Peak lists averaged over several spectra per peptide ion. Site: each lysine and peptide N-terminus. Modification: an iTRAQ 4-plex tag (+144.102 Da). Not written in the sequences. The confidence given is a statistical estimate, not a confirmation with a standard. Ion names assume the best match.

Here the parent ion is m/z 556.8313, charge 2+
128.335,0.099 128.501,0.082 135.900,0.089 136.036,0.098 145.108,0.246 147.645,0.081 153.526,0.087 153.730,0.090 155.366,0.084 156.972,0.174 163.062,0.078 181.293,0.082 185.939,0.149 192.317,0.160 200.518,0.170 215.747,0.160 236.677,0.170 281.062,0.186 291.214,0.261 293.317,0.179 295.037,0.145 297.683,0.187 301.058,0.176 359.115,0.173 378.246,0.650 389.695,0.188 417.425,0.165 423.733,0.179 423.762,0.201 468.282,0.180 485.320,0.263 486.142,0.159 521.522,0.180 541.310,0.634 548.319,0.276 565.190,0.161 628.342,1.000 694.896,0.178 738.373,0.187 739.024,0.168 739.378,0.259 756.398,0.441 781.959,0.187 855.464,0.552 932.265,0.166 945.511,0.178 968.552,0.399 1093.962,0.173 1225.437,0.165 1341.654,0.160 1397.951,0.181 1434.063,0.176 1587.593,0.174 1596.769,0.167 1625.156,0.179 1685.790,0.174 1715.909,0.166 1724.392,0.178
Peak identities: 145.108 [intact tag], 291.214 [y1], 378.246 [y2], 485.320 [b3], 541.310 [y3], 548.319 [p-NH3++], 628.342 [y4], 739.378 [y5-NH3], 756.398 [y5], 855.464 [y6]
Rank 1: IVQSYSK
Assignment confidence: 99%
Mods: only the fixed ones
Formula: C45[13C]6H85N11[15N]2O14
Calculated mass: 1111.6481 Da
Intensity explained: 37%

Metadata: The sample material stems from Plasmodium falciparum. Peptide fragmentation: HCD.